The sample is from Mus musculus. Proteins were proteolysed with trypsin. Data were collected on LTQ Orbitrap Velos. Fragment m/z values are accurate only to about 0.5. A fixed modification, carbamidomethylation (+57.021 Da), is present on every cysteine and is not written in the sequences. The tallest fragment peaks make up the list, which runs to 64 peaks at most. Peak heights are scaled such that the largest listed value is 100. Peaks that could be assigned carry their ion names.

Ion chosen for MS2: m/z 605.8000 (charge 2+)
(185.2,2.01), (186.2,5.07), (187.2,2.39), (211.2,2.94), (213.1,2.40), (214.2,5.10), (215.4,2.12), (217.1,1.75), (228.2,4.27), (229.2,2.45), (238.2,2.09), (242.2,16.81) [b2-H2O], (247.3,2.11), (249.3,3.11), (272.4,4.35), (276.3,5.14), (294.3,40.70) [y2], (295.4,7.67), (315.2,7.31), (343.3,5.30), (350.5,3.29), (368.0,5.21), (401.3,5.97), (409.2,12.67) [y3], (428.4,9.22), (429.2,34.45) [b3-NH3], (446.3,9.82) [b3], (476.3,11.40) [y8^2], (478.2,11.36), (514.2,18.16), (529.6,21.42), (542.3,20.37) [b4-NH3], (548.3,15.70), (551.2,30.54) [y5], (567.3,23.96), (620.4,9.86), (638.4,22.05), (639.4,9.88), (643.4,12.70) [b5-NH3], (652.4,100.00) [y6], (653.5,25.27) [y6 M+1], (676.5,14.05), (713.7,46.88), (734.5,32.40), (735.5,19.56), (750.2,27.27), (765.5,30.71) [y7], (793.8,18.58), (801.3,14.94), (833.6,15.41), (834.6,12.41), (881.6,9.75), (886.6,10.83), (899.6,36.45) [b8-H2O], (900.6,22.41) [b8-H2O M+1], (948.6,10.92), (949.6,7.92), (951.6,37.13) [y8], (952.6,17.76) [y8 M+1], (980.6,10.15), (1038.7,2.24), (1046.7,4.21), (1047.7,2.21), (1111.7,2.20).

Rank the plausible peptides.
QMWITAADFK (0.99)

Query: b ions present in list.
b3.

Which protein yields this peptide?
Actin-related protein T2 (Actrt2, Q9D9L5), residues 356 to 365.